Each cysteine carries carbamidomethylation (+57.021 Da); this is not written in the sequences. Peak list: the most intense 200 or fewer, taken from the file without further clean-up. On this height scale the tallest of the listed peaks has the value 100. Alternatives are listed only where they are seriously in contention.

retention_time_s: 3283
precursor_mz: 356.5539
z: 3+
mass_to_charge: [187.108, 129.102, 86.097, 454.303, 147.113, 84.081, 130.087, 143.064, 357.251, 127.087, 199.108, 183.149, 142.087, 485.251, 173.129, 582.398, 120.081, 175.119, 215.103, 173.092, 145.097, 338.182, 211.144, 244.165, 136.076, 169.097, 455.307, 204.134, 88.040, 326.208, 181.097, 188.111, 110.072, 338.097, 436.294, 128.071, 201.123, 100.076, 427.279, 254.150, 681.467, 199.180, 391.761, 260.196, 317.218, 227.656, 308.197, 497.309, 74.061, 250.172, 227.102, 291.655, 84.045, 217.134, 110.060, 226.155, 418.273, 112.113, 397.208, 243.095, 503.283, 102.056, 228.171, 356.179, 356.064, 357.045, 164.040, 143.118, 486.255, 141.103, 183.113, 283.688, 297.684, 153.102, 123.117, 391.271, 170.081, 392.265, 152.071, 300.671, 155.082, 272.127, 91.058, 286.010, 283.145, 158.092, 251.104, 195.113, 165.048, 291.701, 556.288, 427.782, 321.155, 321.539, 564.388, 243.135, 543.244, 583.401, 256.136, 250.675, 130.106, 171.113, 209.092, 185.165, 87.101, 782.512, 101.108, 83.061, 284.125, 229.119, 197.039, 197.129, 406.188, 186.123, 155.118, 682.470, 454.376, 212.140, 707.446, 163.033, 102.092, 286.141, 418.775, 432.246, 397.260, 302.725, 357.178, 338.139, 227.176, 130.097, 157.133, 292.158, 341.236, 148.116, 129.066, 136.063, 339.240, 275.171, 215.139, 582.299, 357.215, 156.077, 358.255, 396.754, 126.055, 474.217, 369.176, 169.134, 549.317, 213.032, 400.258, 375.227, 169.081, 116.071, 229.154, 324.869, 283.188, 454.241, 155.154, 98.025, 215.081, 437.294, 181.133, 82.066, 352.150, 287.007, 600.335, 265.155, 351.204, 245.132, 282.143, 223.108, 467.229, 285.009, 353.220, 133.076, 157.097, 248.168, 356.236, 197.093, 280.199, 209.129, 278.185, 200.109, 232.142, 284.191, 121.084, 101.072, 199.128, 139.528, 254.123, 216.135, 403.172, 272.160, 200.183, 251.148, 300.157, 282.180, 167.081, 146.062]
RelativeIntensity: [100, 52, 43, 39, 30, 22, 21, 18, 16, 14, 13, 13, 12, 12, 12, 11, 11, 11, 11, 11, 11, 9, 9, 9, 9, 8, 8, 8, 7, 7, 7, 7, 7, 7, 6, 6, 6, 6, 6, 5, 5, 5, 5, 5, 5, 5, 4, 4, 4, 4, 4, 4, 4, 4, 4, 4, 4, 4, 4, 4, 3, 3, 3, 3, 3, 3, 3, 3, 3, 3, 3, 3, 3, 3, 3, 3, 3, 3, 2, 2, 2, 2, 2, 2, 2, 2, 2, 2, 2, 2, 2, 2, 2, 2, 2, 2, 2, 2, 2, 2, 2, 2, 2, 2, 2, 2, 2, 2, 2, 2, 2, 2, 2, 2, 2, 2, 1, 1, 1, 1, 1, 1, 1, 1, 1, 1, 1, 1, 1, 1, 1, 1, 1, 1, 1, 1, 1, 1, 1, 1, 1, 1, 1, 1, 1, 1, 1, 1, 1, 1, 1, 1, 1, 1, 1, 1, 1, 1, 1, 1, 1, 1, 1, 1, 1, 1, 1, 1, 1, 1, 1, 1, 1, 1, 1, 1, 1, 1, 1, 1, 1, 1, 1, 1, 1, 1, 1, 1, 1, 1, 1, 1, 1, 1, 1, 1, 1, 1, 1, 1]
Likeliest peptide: DVATVKPPLK
How sure: very high
Other possibilities: none in contention
Modified residues: none; Elemental formula: C49H86N12O14; Intensity explained: 47%; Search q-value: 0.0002; Source protein: Mitochondrial proton/calcium exchanger protein (letm-1, Q9XVM0); Protein's organism: Caenorhabditis elegans; Measured neutral mass: 1066.640 Da; Order taken from the database: D1-V2
Identified fragments: 147.113 = y1; 74.061 = y1^2; 260.196 = y2; 454.303 = y4; 227.656 = y4^2; 582.398 = y5; 291.701 = y5^2; 681.467 = y6; 341.236 = y6^2; 782.512 = y7; 391.761 = y7^2; 427.279 = y8^2; 215.103 = b2; 286.141 = b3; 129.102 = y1-H2O; 130.087 = y1-NH3; 339.240 = y3-H2O; 436.294 = y4-H2O; 283.188 = y5-NH3^2; 418.273 = y8-H2O^2; 197.093 = b2-H2O; 369.176 = b4-H2O; 88.040 = a1; 187.108 = a2; 254.150 = internal VAT-H2O; 272.160 = internal VAT; 308.197 = internal PPL; 400.258 = internal ATVK; 84.081 = Imm-K-NH3; 86.097 = Imm-L/I; 101.108 = Imm-K; 87.101 = Imm-L/I 13C; 130.106 = y1-H2O 13C; 148.116 = y1 13C; 188.111 = a2 13C; 392.265 = y7^2 13C; 418.775 = y8-H2O^2 13C; 427.782 = y8^2 13C; 437.294 = y4-H2O 13C; 455.307 = y4 13C; 583.401 = y5 13C; 682.470 = y6 13C

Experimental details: Species in the dataset: Caenorhabditis elegans and Homo sapiens. The protease here was trypsin. Fragmentation: HCD; instrument: Q Exactive HF.